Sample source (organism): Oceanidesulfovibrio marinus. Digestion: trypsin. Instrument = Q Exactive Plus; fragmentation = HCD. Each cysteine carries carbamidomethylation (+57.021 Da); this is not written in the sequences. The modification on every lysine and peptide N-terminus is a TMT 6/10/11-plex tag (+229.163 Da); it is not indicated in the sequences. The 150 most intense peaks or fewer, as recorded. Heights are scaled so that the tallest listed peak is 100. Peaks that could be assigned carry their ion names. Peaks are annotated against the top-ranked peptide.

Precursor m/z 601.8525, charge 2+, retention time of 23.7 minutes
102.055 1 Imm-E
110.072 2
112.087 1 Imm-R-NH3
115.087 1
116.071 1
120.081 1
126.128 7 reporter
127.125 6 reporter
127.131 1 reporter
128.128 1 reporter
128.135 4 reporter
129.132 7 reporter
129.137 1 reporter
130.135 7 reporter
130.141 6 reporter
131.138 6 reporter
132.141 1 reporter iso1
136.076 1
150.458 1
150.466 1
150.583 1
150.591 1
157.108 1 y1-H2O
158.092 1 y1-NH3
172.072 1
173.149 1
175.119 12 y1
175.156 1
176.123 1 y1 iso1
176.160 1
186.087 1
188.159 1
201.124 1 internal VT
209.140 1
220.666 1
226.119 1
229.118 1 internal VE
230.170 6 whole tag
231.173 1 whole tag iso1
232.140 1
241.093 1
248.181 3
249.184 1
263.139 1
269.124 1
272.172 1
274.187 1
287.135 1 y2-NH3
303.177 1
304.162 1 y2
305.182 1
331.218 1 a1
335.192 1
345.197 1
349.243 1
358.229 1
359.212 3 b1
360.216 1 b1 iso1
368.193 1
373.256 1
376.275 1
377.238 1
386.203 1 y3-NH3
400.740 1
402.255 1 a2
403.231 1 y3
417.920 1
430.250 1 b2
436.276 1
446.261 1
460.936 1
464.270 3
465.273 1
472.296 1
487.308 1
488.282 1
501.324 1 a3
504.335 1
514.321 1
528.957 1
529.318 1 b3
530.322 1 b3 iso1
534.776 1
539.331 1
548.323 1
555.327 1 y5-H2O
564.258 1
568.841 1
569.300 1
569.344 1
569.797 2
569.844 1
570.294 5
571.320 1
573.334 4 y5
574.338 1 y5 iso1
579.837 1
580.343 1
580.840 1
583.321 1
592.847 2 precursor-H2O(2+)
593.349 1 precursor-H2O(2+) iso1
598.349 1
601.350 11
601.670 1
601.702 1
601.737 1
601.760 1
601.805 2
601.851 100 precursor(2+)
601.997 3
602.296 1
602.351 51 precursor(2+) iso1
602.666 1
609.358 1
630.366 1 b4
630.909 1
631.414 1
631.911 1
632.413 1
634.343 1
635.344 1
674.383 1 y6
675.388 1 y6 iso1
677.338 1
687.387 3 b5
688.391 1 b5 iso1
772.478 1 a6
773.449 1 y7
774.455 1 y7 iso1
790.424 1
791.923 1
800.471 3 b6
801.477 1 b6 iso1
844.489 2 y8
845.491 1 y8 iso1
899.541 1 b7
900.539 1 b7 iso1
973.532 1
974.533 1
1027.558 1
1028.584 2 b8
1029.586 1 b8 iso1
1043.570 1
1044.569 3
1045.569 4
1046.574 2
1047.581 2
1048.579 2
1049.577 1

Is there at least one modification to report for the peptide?
No modification to report.

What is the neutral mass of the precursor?
That works out to 1201.690 Da: (m/z − 1.00728) × 2.

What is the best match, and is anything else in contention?
EAVTGIVER
Chance of being right: 99%

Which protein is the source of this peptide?
Bifunctional acetate--CoA ligase family protein/GNAT family N-acetyltransferase (E8L03_15590, A0ABX6NHZ0), residues 563 to 571.

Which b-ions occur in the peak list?
b1, b2, b3, b4, b5, b6, b7 and b8.

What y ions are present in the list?
y1, y2, y3, y5, y6, y7 and y8.